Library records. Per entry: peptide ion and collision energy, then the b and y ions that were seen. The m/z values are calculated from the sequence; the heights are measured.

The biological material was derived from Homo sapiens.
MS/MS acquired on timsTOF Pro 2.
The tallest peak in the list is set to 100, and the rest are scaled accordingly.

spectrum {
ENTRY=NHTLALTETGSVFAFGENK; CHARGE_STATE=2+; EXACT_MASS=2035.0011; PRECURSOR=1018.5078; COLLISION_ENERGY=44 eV
# m/z (Th)	Intensity	Annotation
252.109	53	b2
261.156	23	y2
353.157	21	b3
390.198	14	y3
447.220	65	y4
466.241	83	b4
537.278	92	b5
594.288	100	y5
650.362	61	b6
665.325	57	y6
751.410	45	b7
812.394	70	y7
880.452	20	b8
911.462	43	y8
981.500	13	b9
998.494	39	y9
1055.516	21	y10
1285.606	33	y12
}

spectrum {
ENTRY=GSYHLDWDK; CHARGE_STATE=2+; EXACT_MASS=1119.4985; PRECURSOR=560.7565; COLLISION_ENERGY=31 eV
# m/z (Th)	Intensity	Annotation
262.140	23	y2
445.183	79	b4
448.219	53	y3
558.267	8	b5
563.246	32	y4
673.294	16	b6
676.330	100	y5
813.389	31	y6
859.373	24	b7
974.400	21	b8
976.452	31	y7
}

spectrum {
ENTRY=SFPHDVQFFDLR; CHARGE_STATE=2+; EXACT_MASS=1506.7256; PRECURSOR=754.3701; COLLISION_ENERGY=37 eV
# m/z (Th)	Intensity	Annotation
288.203	31	y2
584.246	48	b5
683.315	100	b6
697.367	88	y5
811.373	23	b7
825.425	90	y6
924.494	21	y7
958.442	96	b8
1039.521	85	y8
1220.537	42	b10
}